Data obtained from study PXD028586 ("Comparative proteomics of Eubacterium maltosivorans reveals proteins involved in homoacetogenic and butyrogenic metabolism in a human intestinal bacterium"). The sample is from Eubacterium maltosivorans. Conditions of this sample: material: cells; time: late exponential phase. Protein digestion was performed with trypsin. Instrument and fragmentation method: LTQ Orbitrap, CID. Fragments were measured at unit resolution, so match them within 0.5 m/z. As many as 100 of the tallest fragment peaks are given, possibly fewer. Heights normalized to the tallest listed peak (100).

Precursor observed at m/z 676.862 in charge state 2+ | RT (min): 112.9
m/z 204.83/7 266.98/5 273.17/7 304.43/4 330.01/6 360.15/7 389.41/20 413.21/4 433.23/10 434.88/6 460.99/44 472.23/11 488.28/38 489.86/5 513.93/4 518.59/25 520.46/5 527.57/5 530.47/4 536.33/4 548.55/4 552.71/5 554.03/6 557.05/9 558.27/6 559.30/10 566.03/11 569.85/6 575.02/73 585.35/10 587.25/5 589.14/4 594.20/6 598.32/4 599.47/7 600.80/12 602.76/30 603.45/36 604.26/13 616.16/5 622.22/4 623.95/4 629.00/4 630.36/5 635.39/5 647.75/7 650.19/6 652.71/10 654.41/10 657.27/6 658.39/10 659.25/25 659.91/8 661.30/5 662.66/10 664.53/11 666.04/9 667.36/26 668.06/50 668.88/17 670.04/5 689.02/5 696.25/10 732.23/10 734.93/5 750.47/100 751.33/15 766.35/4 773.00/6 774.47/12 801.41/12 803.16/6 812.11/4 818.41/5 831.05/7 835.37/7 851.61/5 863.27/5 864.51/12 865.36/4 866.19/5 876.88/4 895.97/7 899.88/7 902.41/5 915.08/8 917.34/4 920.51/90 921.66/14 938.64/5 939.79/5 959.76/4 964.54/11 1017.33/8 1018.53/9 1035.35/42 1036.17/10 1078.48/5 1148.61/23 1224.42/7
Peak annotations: 389.41 is y3, 488.28 is y4, 750.47 is y6, 920.51 is y8, 460.99 is y8 2+, 1035.35 is y9, 518.59 is y9 2+, 1148.61 is y10, 575.02 is y10 2+, 433.23 is b4, 964.54 is b9, 1078.48 is b10, 1018.53 is y9-NH3, 566.03 is y10-H2O 2+, 472.23 is b5-H2O, 585.35 is b6-H2O or y5-H2O, 603.45 is y5 or b6, 668.06 is prec-H2O 2+, 751.33 is y6 13C, 921.66 is y8 13C, 1036.17 is y9 13C
Ranked matches:
  GFLDGIFDVNKK - 0.99
Chemical formula: C63H97N15O18; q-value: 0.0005; Protein: Protein translocase subunit SecA (secA, A0A4P9CCC2); Protein's organism: Eubacterium maltosivorans; Residues the ladder does not order: G1-F2, G5-I6, F7-D8